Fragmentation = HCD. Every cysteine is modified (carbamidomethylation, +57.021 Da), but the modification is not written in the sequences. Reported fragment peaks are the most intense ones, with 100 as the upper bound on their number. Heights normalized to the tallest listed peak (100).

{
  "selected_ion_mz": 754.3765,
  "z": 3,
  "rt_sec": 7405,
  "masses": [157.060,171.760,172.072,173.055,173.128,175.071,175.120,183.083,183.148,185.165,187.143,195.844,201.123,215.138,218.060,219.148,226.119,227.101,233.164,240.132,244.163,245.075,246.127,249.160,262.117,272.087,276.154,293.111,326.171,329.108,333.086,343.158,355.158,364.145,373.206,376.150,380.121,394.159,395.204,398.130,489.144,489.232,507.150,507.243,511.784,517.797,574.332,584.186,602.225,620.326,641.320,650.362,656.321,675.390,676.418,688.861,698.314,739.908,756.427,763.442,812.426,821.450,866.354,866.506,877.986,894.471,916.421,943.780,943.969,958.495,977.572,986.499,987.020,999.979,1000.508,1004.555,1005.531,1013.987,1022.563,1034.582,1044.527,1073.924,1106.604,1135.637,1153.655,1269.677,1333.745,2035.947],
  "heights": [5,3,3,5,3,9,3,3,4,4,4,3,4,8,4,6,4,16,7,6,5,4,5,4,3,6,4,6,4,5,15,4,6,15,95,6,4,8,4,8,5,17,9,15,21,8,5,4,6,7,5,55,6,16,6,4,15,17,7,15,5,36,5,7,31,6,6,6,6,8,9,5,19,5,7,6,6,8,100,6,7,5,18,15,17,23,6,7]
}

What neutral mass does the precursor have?
Result 2260.108 Da; calc: (m/z − 1.00728) × 3.

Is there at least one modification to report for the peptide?
No reportable modification.

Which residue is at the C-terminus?
Lysine, i.e. K.

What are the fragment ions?
| m/z | ion |
|---|---|
| 276.154 | y_2 +EK |
| 373.206 | y_3 +P |
| 656.321 | y_6 +PAD |
| 812.426 | y_7 +R |
| 1022.563 | y_9 +PI |
| 511.784 | y_9 2+ |
| 1135.637 | y_10 +I |
| 675.390 | y_12 2+ +TL |
| 739.908 | y_13 2+ +E |
| 821.450 | y_14 2+ +Y |
| 877.986 | y_15 2+ +I |
| 986.499 | y_17 2+ +GC |
| 175.071 | b_2 +SS |
| 507.150 | b_5 +DGC |
| 1004.555 | y_9-H2O |
| 1005.531 | y_9-NH3 |
| 157.060 | b_2-H2O |
| 272.087 | b_3-H2O |
| 329.108 | b_4-H2O |
| 489.144 | b_5-H2O |
| 602.225 | b_6-H2O |
| 173.055 | internal DG |
| 187.143 | internal TL-CO |
| 215.138 | internal TL |
| 218.060 | internal GC |
| 227.101 | internal PE |
| 293.111 | internal YE |
| 333.086 | internal DGC |
| 376.150 | internal YET-H2O |
| 394.159 | internal YET |
| 507.243 | internal IYET |
| 650.362 | internal PIRPAD |

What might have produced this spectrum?
SSDGCIYETLIPIRPADPEK (confident)

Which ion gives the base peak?
That's y_9 at m/z 1022.563, in other words the last 9 residues (PIRPADPEK), charge 1+.

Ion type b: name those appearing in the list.
b2 and b5.